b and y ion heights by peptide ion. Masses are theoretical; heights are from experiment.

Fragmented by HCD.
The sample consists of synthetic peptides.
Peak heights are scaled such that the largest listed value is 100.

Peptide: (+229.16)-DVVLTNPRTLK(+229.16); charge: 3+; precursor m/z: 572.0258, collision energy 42
345.197 <79%> (b1)
376.276 <60%> (y1)
422.284 <28%> (y5(2+))
444.266 <70%> (b2)
479.306 <5%> (y6(2+))
489.360 <35%> (y2)
529.830 <9%> (y7(2+))
543.334 <100%> (b3)
562.835 <11%> (b8(2+))
586.372 <11%> (y8(2+))
590.407 <53%> (y3)
613.359 <4%> (b9(2+))
635.906 <16%> (y9(2+))
656.418 <49%> (b4)
669.901 <4%> (b10(2+))
685.440 <37%> (y10(2+))
757.466 <26%> (b5)
843.561 <7%> (y5)
871.509 <14%> (b6)
957.604 <2%> (y6)
968.561 <2%> (b7)
1058.652 <5%> (y7)
1171.736 <7%> (y8)

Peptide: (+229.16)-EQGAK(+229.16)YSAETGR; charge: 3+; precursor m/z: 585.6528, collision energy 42
175.119 <82%> (y1)
232.140 <16%> (y2)
333.188 <100%> (y3)
359.213 <74%> (b1)
462.231 <9%> (y4)
486.798 <65%> (b5(2+))
533.268 <15%> (y5)
544.293 <31%> (b3)
568.329 <19%> (b6(2+))
606.333 <9%> (y9(2+))
611.845 <42%> (b7(2+))
615.330 <20%> (b4)
620.300 <33%> (y6)
634.843 <23%> (y10(2+))
647.364 <23%> (b8(2+))
698.873 <30%> (y11(2+))
711.885 <37%> (b9(2+))
783.363 <33%> (y7)
790.920 <37%> (b11(2+))

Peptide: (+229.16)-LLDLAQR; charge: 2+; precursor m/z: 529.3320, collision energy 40
175.119 <73%> (y1)
303.178 <4%> (y2)
343.254 <26%> (b1)
374.215 <7%> (y3)
456.338 <15%> (b2)
487.299 <74%> (y4)
571.365 <100%> (b3)
602.326 <10%> (y5)
684.449 <38%> (b4)
715.410 <15%> (y6)
755.486 <22%> (b5)

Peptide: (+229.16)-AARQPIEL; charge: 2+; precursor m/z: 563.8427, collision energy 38
132.102 <13%> (y1)
261.145 <8%> (y2)
301.207 <15%> (b1)
328.706 <50%> (b4(2+))
372.244 <11%> (b2)
374.229 <3%> (y3)
377.232 <26%> (b5(2+))
433.774 <44%> (b6(2+))
471.281 <16%> (y4)
498.295 <100%> (b7(2+))
528.346 <35%> (b3)
599.340 <3%> (y5)
656.404 <6%> (b4)
755.441 <5%> (y6)
826.478 <13%> (y7)
866.541 <3%> (b6)
995.584 <3%> (b7)

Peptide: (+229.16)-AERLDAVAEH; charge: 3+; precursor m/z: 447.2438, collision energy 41
156.077 <100%> (y1)
285.119 <4%> (y2)
293.679 <10%> (b3(2+))
301.207 <7%> (b1)
350.221 <1%> (b4(2+))
356.156 <4%> (y3)
407.735 <92%> (b5(2+))
430.250 <10%> (b2)
443.253 <28%> (b6(2+))
492.787 <22%> (b7(2+))
528.306 <9%> (b8(2+))
586.351 <1%> (b3)
592.827 <2%> (b9(2+))
814.462 <4%> (b5)
885.499 <3%> (b6)
984.568 <2%> (b7)

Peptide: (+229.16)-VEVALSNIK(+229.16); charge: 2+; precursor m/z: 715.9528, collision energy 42
329.239 <42%> (b1)
376.276 <50%> (y1)
458.281 <100%> (b2)
489.360 <19%> (y2)
557.350 <50%> (b3)
603.403 <16%> (y3)
628.387 <66%> (b4)
690.435 <28%> (y4)
741.471 <27%> (b5)
803.519 <14%> (y5)
828.503 <14%> (b6)
874.556 <15%> (y6)
942.546 <14%> (b7)
973.624 <6%> (y7)
1055.630 <5%> (b8)
1102.667 <8%> (y8)